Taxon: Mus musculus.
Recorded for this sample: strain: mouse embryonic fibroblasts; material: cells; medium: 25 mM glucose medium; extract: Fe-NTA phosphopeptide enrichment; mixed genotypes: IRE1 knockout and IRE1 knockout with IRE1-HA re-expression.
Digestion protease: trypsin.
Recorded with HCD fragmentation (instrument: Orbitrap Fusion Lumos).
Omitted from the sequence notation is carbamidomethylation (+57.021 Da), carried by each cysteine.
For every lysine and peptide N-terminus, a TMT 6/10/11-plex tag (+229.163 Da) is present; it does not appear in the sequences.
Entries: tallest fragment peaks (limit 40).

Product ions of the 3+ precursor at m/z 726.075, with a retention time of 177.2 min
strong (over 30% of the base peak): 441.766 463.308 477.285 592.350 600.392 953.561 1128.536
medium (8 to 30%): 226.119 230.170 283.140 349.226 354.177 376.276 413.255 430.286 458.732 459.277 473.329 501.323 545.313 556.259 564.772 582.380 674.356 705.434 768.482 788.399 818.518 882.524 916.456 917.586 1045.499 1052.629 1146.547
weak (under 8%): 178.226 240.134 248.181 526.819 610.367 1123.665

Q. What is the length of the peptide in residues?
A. 15 residues long.

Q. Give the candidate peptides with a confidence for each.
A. SLDENQETIVLLESK
Confidence in the match: firm, 99%
Other candidates: n/a

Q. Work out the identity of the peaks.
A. [(230.170, "cleaved tag"), (376.276, "y(1)"), (430.286, "b(2)"), (463.308, "y(2)"), (545.313, "b(3)"), (592.350, "y(3)"), (674.356, "b(4)"), (705.434, "y(4)"), (788.399, "b(5)"), (818.518, "y(5)"), (916.456, "b(6)"), (917.586, "y(6)"), (1045.499, "b(7)"), (1128.536, "b(8)-H2O"), (1146.547, "b(8)")]

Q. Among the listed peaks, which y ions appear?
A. y1, y2, y3, y4, y5 and y6.

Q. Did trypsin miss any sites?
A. There are none.

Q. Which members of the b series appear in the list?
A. b2, b3, b4, b5, b6, b7 and b8.